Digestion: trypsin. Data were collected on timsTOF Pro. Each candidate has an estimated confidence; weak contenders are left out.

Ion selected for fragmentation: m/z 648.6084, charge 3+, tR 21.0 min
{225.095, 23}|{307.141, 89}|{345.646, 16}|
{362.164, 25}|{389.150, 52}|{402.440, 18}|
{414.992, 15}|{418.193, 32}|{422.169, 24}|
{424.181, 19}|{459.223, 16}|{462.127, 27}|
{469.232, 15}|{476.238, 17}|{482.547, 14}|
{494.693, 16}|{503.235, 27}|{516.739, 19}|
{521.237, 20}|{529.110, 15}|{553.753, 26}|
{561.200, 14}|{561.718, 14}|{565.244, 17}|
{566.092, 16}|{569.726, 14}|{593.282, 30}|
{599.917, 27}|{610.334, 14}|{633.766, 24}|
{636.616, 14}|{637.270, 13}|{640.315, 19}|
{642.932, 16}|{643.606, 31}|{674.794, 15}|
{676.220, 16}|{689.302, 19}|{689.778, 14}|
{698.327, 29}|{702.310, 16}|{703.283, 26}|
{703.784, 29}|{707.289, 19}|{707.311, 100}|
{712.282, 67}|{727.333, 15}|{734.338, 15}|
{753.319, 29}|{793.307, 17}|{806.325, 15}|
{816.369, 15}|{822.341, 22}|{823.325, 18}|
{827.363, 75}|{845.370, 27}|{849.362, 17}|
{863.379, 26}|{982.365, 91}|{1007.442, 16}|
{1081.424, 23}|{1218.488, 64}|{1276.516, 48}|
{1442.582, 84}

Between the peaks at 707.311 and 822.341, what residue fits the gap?
The peaks are 115.030 apart, matching aspartate (D) with residue mass 115.027.

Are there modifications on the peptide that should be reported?
Yes, it bears carbamidomethylation on C2, carbamidomethylation on C9 and carbamidomethylation on C15.

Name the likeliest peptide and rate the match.
- EC[Carbamidomethyl]VLHSHVC[Carbamidomethyl]DGEVDC[Carbamidomethyl]K (almost certain)

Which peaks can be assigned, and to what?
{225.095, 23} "unknown"|{307.141, 89} "y2"|{345.646, 16} "y6-NH3(2+)"|
{362.164, 25} "unknown"|{389.150, 52} "b3"|{402.440, 18} "unknown"|
{414.992, 15} "unknown"|{418.193, 32} "unknown"|{422.169, 24} "y3"|
{424.181, 19} "unknown"|{459.223, 16} "unknown"|{462.127, 27} "internal C[Carbamidomethyl]DGE"|
{469.232, 15} "unknown"|{476.238, 17} "unknown"|{482.547, 14} "unknown"|
{494.693, 16} "unknown"|{503.235, 27} "y4-H2O"|{516.739, 19} "unknown"|
{521.237, 20} "y4"|{529.110, 15} "unknown"|{553.753, 26} "unknown"|
{561.200, 14} "unknown"|{561.718, 14} "unknown"|{565.244, 17} "unknown"|
{566.092, 16} "unknown"|{569.726, 14} "unknown"|{593.282, 30} "unknown"|
{599.917, 27} "unknown"|{610.334, 14} "unknown"|{633.766, 24} "unknown"|
{636.616, 14} "unknown"|{637.270, 13} "unknown"|{640.315, 19} "unknown"|
{642.932, 16} "parent-NH3(3+)"|{643.606, 31} "unknown"|{674.794, 15} "unknown"|
{676.220, 16} "unknown"|{689.302, 19} "y6-H2O"|{689.778, 14} "unknown"|
{698.327, 29} "unknown"|{702.310, 16} "unknown"|{703.283, 26} "b12-H2O(2+)"|
{703.784, 29} "b12-H2O(2+)+i"|{707.289, 19} "unknown"|{707.311, 100} "y6"|
{712.282, 67} "b12(2+)"|{727.333, 15} "unknown"|{734.338, 15} "unknown"|
{753.319, 29} "unknown"|{793.307, 17} "unknown"|{806.325, 15} "unknown"|
{816.369, 15} "unknown"|{822.341, 22} "y7"|{823.325, 18} "unknown"|
{827.363, 75} "unknown"|{845.370, 27} "b7-H2O"|{849.362, 17} "unknown"|
{863.379, 26} "b7"|{982.365, 91} "y8"|{1007.442, 16} "unknown"|
{1081.424, 23} "y9"|{1218.488, 64} "y10"|{1276.516, 48} "b11-H2O"|
{1442.582, 84} "y12"

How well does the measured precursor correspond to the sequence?
The theoretical m/z is 648.6063, which gives an error of +3.2 ppm.